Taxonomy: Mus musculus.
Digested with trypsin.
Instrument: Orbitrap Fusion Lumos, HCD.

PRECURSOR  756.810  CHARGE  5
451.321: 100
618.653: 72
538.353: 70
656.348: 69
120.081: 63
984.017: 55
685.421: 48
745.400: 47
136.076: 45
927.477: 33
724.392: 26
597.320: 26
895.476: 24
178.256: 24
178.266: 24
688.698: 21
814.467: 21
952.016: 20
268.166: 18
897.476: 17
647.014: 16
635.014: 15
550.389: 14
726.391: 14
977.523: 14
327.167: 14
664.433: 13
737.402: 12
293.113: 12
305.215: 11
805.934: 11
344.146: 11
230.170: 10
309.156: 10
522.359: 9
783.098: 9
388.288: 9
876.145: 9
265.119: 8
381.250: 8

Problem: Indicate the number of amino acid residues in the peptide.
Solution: Residue count: 28.

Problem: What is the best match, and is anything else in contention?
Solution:
1. [+304.2071]-M[+15.9949]HAAYIRPGGVHQDLPLGLLDDIYEFSK[+304.2071] - 0.99

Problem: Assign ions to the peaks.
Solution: [(451.32, "y1"), (538.35, "y2"), (685.42, "y3"), (814.47, "y4"), (977.52, "y5"), (737.40, "b11++"), (805.93, "b12++"), (927.48, "b14++"), (618.65, "b14+++"), (984.02, "b15++"), (656.35, "b15+++"), (688.70, "b16+++"), (726.39, "b17+++"), (745.40, "b18+++"), (783.10, "b19+++"), (897.48, "b22+++"), (265.12, "int. YE-CO"), (268.17, "int. PLG"), (293.11, "int. YE"), (344.15, "int. LDD"), (381.25, "int. LPLG"), (120.08, "Imm-F"), (136.08, "Imm-Y"), (305.22, "whole tag")]

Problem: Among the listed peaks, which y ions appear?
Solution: y1, y2, y3, y4 and y5.